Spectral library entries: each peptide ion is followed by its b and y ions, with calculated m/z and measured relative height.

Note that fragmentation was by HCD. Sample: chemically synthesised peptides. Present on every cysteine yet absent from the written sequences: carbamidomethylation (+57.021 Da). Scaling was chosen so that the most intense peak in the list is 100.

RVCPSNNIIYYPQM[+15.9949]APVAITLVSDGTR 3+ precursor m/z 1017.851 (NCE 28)
175.1190=6 y1
333.1881=31 y3
414.6927=12 b7++
416.2075=15 b3
448.2150=3 y4
471.2347=23 b8++
527.7767=12 b9++
535.2471=17 y5
609.3084=10 b10++
614.8484=5 y12++
634.3155=10 y6
714.3351=4 b6
747.3995=11 y7
803.3958=3 b13++
828.3781=25 b7
836.4404=36 y16++
848.4472=32 y8
876.9135=3 b14++
917.9720=9 y17++
941.4622=32 b8
961.5313=19 y9
1032.5684=26 y10
1054.5463=49 b9
1131.6368=6 y11
1217.6095=50 b10
1228.6896=100 y12
1299.7267=26 y13
1380.6729=77 b11
1446.7621=11 y14
1605.7842=3 b13
1671.8734=22 y16
1823.8567=3 b15
1834.9368=4 y17

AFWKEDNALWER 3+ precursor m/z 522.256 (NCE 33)
175.1190=23 y1
219.1128=11 b2
245.6241=2 y3++
302.1661=4 y4++
304.1616=15 y2
389.1819=2 b6++
405.1921=1 b3
446.2034=2 b7++
481.7220=1 b8++
490.2408=100 y3
533.2871=1 b4
580.7884=13 y9++
603.3250=43 y4
662.3297=2 b5
673.8280=15 y10++
747.3622=3 y11++
777.3566=7 b6
788.4050=6 y6
891.3995=13 b7
903.4319=8 y7
962.4366=11 b8
1032.4745=22 y8
1075.5208=1 b9
1160.5695=4 y9

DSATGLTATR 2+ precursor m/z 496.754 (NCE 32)
175.1190=11 y1
203.0663=29 b2
274.1034=12 b3
276.1666=7 y2
281.1714=1 y5++
309.6821=1 y6++
347.2037=20 y3
360.2060=4 y7++
375.1510=9 b4
395.7245=1 y8++
432.1725=2 b5
448.2514=67 y4
545.2566=1 b6
561.3355=25 y5
618.3569=100 y6
646.3043=1 b7
719.4046=72 y7
790.4418=24 y8
877.4738=1 y9

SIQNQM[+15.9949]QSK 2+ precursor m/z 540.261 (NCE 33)
147.1128=52 y1
201.1234=56 b2
234.1448=52 y2
329.1819=10 b3
362.2034=24 y3
440.2031=8 y7++
443.2249=6 b4
509.2388=64 y4
637.2974=36 y5
751.3403=100 y6
879.3989=74 y7

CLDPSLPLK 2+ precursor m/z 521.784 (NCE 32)
147.1128=16 y1
260.1969=6 y2
274.1220=31 b2
327.7129=9 y6++
357.2496=97 y3
389.1489=35 b3
470.3337=8 y4
486.2017=1 b4
557.3657=8 y5
573.2337=2 b5
654.4185=100 y6
686.3178=5 b6
769.4454=47 y7
783.3705=1 b7
882.5295=5 y8
896.4546=1 b8

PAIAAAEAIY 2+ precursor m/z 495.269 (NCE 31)
169.0972=17 b2
182.0812=100 y1
282.1812=14 b3
295.1652=14 y2
353.2183=16 b4
424.2554=26 b5
495.2926=33 b6
624.3351=43 b7
695.3723=41 b8